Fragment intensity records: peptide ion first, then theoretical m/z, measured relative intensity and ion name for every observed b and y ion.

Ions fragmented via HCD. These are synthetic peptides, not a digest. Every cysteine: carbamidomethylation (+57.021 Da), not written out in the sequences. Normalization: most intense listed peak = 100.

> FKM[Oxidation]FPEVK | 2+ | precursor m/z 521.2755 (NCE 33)
147.113 100 y1
246.181 89 y2
276.171 52 b2
375.224 4 y3
423.206 18 b3
447.741 43 y7++
472.277 93 y4
570.274 20 b4
619.345 52 y5
766.380 93 y6
796.370 19 b6
894.475 11 y7
895.438 10 b7

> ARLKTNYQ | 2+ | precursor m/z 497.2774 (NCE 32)
147.076 100 y1
228.146 15 b2
310.140 42 y2
341.230 16 b3
342.711 9 b6++
424.243 42 b7++
469.325 22 b4
570.372 11 b5
684.415 71 b6
847.478 51 b7

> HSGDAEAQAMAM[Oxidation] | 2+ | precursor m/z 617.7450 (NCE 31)
166.053 75 y1
237.090 100 y2
334.635 16 b7++
368.131 17 y3
398.665 23 b8++
434.183 29 b9++
439.168 7 y4
468.184 6 b5
597.226 16 b6
668.263 13 b7
796.322 24 b8
867.359 59 b9
998.400 40 b10
1069.437 22 b11

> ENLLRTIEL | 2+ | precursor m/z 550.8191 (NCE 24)
132.102 62 y1
244.093 35 b2
261.145 58 y2
357.177 26 b3
364.208 4 b6++
374.229 6 y3
420.751 6 b7++
429.276 6 y7++
470.261 4 b4
475.276 4 y4
485.272 50 b8++
626.362 11 b5
631.377 47 y5
727.410 12 b6
744.461 64 y6
840.494 100 b7
857.545 46 y7
969.536 58 b8
971.588 4 y8

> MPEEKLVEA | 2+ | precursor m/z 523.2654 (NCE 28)
219.098 6 y2
229.101 4 b2
318.166 2 y3
358.143 3 b3
414.220 2 b7++
457.745 100 y8++
478.742 8 b8++
559.345 5 y5
688.388 8 y6
728.365 8 b6
817.430 19 y7
827.433 13 b7
914.483 48 y8
956.476 3 b8